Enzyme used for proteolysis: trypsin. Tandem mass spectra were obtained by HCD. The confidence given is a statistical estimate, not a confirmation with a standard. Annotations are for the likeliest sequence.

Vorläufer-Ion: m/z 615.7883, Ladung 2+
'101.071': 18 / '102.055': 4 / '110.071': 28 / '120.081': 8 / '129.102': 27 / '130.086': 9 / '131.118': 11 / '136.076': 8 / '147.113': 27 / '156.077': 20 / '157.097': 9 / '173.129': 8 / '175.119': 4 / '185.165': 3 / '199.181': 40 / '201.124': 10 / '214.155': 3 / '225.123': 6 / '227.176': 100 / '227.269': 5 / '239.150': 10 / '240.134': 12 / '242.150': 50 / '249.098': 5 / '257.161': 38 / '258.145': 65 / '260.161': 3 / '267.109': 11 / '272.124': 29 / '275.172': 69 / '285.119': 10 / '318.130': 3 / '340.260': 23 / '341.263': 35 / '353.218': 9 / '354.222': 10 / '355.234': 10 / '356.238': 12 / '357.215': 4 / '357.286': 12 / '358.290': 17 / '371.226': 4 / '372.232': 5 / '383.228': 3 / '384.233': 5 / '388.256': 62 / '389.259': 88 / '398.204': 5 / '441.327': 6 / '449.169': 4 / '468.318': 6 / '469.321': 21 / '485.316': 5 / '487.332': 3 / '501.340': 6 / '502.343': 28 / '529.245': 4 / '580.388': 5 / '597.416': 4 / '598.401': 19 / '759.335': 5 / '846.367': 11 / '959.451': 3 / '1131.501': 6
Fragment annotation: 156.08 is y1 +H | 285.12 is y2 +E | 398.20 is y3 +I | 529.25 is y4 +M | 759.34 is y6 +TE | 846.37 is y7 +S | 959.45 is y8 +L | 1131.50 is y10 +GD | 157.10 is b2 +VG | 272.12 is b3 +D | 267.11 is y2-H2O | 129.10 is a2 | 102.06 is immonium E | 110.07 is immonium H
Rank 1: VGDLSTEMIEH (almost certain, 99%)
Calculated monoisotopic mass: 1229.5598 Da; Mass error: +1.8 ppm; Bond coverage: 9 of 10; Observed mass: 1229.562 Da; Termini: one end was not made by the enzyme; Residues the ladder does not order: T6-E7